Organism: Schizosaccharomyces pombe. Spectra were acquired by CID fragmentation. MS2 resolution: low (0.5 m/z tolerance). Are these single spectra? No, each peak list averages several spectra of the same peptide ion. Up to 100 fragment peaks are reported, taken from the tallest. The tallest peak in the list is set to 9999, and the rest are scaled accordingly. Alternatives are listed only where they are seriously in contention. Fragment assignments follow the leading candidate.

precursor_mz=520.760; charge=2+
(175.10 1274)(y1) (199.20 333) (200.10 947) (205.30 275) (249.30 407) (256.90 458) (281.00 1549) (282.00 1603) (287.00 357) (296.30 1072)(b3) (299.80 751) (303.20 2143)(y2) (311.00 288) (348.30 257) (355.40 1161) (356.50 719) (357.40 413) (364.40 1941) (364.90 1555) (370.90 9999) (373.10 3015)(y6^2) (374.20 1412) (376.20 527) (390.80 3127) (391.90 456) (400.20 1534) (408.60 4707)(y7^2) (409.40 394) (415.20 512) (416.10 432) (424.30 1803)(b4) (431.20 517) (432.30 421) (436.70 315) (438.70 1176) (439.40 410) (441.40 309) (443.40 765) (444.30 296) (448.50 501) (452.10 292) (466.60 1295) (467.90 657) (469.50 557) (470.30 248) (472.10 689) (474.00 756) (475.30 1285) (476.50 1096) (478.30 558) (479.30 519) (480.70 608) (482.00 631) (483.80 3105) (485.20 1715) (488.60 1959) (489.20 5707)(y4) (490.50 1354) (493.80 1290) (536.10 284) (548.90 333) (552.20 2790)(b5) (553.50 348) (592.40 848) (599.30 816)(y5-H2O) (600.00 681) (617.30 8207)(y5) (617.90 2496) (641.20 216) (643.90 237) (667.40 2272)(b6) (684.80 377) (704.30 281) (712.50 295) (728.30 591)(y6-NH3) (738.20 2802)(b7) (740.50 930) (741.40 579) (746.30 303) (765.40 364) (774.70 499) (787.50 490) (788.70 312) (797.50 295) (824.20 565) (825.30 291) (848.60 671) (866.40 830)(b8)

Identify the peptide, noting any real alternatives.
  Q(pyro)IAQQDAQR [high, 99%]